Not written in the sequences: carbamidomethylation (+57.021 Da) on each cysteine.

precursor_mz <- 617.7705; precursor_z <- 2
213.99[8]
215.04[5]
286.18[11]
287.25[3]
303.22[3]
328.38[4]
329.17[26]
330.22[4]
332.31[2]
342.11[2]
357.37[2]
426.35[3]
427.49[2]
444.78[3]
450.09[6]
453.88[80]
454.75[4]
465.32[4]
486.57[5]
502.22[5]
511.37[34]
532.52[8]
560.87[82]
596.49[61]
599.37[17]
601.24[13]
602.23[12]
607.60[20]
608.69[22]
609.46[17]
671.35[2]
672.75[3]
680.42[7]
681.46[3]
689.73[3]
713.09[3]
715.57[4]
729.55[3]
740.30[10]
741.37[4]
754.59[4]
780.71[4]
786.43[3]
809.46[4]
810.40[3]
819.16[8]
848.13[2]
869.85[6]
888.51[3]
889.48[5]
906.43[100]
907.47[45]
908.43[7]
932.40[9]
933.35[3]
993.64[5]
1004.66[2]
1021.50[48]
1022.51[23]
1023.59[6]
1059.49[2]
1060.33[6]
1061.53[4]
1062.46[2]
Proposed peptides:
1. [Carbamyl]-AVDPEDDFQR - medium
Peak identities: 213.99 b2, 286.18 y2-NH3, 303.22 y2, 329.17 b3, 426.35 b4, 453.88 y7++, 511.37 y8++, 560.87 y9++, 608.69 prec-H2O++, 680.42 y5, 681.46 y5 M+1, 809.46 y6, 888.51 y7-H2O, 889.48 y7-NH3, 906.43 y7, 907.47 y7 M+1, 932.40 b8, 933.35 b8 M+1, 1021.50 y8, 1022.51 y8 M+1, 1060.33 b9

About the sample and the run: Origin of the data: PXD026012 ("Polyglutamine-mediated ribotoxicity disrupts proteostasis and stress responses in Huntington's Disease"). Species in the dataset: Homo sapiens and Mus musculus. Experimental condition: method: CID, ion trap MS/MS peak list (MaxQuant). Digestion: trypsin. Expect fragment mass errors of up to 0.5 m/z.